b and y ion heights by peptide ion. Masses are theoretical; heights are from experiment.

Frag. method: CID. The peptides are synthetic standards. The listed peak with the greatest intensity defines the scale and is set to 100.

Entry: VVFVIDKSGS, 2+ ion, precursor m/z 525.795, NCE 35
199.144 24 b2
247.116 6 y5^2+
250.103 2 y3
303.658 3 y6^2+
346.213 24 b3
378.198 8 y4
401.247 2 b7^2+
426.727 31 y8^2+
444.763 4 b8^2+
445.281 40 b4
473.274 8 b9^2+
476.261 7 y9^2+
493.225 34 y5
558.365 23 b5
606.309 77 y6
673.392 7 b6
705.378 30 y7
801.487 7 b7
852.446 100 y8
888.519 10 b8
945.540 13 b9

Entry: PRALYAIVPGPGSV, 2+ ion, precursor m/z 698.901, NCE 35
359.193 5 y4
416.214 1 y5
513.267 86 y6
601.346 2 b5
612.335 20 y7
640.362 7 b13^2+
672.383 2 b6
785.467 21 b7
884.535 100 b8
1038.609 3 b10

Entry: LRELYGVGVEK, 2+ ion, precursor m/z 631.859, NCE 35
270.192 10 b2
276.155 24 y2
294.671 1 y6^2+
338.195 1 b5^2+
366.706 1 b6^2+
375.224 7 y3
399.235 10 b3
416.240 3 b7^2+
432.245 53 y4
432.745 6 y8^2+
444.751 7 b8^2+
494.285 2 b9^2+
497.266 1 y9^2+
512.319 12 b4
531.314 14 y5
558.806 5 b10^2+
575.317 7 y10^2+
588.335 31 y6
675.382 30 b5
732.404 23 b6
751.398 19 y7
831.472 72 b7
864.483 11 y8
888.494 63 b8
987.562 100 b9
993.525 25 y9
1116.605 91 b10

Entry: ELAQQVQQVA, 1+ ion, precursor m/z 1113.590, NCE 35
445.241 1 y4
570.288 2 b5
669.357 12 b6
672.367 2 y6
797.415 10 b7
800.426 3 y7
871.463 2 y8
925.474 19 b8
1024.542 100 b9

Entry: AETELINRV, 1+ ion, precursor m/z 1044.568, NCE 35
431.177 2 b4
501.314 2 y4
544.261 11 b5
614.398 48 y5
657.345 7 b6
743.441 4 y6
844.489 100 y7
927.489 26 b8

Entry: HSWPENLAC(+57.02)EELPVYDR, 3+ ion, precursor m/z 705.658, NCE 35
325.169 3 y5^2+
432.704 2 b7^2+
453.209 3 y3
468.222 3 b8^2+
548.237 2 b9^2+
552.278 1 y4
590.769 5 y9^2+
612.759 3 b10^2+
626.287 2 y10^2+
649.330 28 y5
677.280 100 b11^2+
733.822 35 b12^2+
751.316 2 b6
762.414 7 y6
831.883 4 b14^2+
864.400 2 b7
891.457 3 y7
913.414 4 b15^2+
935.437 4 b8
1020.500 2 y8
1095.468 1 b9
1180.530 2 y9
1466.637 2 b12

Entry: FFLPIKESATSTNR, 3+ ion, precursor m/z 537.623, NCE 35
289.648 4 y5^2+
295.144 34 b2
390.210 6 y3
408.228 22 b3
477.242 10 y4
481.771 2 b8^2+
497.252 1 y9^2+
517.289 7 b9^2+
553.794 2 y10^2+
567.813 4 b10^2+
578.289 12 y5
602.320 100 y11^2+
611.329 1 b11^2+
618.365 2 b5
658.862 38 y12^2+
732.396 3 y13^2+
1033.572 3 b9

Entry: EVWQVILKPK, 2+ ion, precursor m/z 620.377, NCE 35
229.118 4 b2
244.166 35 y2
372.261 33 y3
413.281 2 y7^2+
415.198 6 b3
485.345 35 y4
506.321 100 y8^2+
543.256 9 b4
555.855 20 y9^2+
598.429 74 y5
642.325 24 b5
697.497 67 y6
755.409 28 b6
825.556 41 y7
868.493 24 b7
996.588 2 b8
1011.635 33 y8

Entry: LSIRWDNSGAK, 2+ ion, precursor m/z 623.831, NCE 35
201.123 2 b2
218.150 4 y2
275.171 7 y3
296.140 2 y6^2+
362.203 10 y4
386.211 1 b6^2+
467.230 3 y8^2+
470.309 14 b4
476.246 71 y5
486.749 1 b8^2+
515.259 7 b9^2+
523.773 9 y9^2+
550.778 4 b10^2+
567.289 16 y10^2+
591.273 16 y6
656.388 5 b5
771.415 100 b6
777.353 18 y7
885.458 14 b7
933.454 5 y8
972.490 11 b8
1029.511 21 b9
1046.538 2 y9
1100.548 61 b10
1133.570 1 y10

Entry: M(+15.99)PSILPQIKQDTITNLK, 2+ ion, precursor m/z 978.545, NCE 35
466.756 6 y8^2+
475.287 9 y4
558.296 18 b5
689.419 18 y6
699.901 21 y12^2+
756.443 9 y13^2+
783.407 6 b7
804.446 9 y7
812.985 6 y14^2+
848.951 9 b15^2+
856.501 38 y15^2+
896.491 12 b8
905.028 9 y16^2+
905.493 24 b16^2+
932.505 15 y8
1024.586 3 b9
1060.600 18 y9
1173.684 6 y10
1267.672 12 b11
1398.795 100 y12
1481.803 9 b13
1511.879 26 y13
1624.963 6 y14

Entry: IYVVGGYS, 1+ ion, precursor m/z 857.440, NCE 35
277.155 5 b2
376.223 8 b3
383.156 1 y4
475.292 10 b4
482.225 23 y5
532.313 10 b5
581.293 11 y6
589.334 19 b6
744.356 3 y7
752.398 100 b7

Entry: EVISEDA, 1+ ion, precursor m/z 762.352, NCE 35
229.118 4 b2
334.124 6 y3
342.202 31 b3
421.157 61 y4
429.234 18 b4
534.241 83 y5
558.277 63 b5
673.304 100 b6

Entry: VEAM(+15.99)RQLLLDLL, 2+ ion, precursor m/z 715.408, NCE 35
229.118 4 b2
245.186 4 y2
300.155 4 b3
360.213 6 y3
473.297 6 y4
479.263 6 b8^2+
535.805 12 b9^2+
565.834 10 y9^2+
586.381 12 y5
593.318 92 b10^2+
601.352 6 y10^2+
603.292 6 b5
649.860 100 b11^2+
665.874 20 y11^2+
699.465 22 y6
731.350 2 b6
827.524 4 y7
844.435 10 b7
957.519 20 b8
1070.603 26 b9
1130.660 2 y9
1185.630 10 b10

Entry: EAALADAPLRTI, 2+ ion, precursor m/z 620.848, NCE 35
201.087 6 b2
233.150 6 y2
272.124 12 b3
385.208 2 b4
389.251 12 y3
393.229 2 y7^2+
428.748 9 y8^2+
456.245 23 b5
485.290 3 y9^2+
502.335 3 y4
504.777 12 b10^2+
520.809 14 y10^2+
555.301 53 b11^2+
556.327 5 y11^2+
571.272 35 b6
599.388 100 y5
642.309 44 b7
670.425 46 y6
739.362 2 b8
785.452 74 y7
852.446 9 b9
969.573 11 y9
1008.547 21 b10
1040.610 8 y10
1109.595 4 b11